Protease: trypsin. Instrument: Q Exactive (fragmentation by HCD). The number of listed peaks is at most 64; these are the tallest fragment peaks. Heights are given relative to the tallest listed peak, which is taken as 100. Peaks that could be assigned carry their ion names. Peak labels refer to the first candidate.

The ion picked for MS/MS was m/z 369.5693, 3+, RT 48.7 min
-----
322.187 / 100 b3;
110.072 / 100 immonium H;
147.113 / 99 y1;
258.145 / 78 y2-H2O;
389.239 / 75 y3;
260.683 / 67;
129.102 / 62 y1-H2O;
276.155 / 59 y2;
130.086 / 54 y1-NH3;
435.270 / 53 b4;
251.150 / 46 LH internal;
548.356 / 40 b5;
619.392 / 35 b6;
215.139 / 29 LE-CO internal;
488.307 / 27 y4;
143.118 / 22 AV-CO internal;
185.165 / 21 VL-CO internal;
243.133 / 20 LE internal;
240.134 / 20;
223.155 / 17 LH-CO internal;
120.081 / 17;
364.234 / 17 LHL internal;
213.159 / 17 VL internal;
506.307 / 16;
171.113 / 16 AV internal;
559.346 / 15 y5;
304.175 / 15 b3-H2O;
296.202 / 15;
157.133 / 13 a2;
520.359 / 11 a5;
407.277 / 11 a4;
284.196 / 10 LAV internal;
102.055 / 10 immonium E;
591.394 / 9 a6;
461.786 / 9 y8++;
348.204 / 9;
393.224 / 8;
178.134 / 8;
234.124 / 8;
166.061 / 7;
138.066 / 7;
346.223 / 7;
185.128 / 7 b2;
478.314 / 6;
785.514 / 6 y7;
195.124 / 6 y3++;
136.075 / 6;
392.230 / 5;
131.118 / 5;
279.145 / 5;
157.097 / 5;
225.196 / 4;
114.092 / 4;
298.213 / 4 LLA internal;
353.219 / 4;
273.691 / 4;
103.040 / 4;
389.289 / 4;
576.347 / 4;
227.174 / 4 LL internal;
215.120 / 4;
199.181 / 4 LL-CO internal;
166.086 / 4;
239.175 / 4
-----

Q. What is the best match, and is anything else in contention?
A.
- ALHLLAVLEK (confidence 0.99)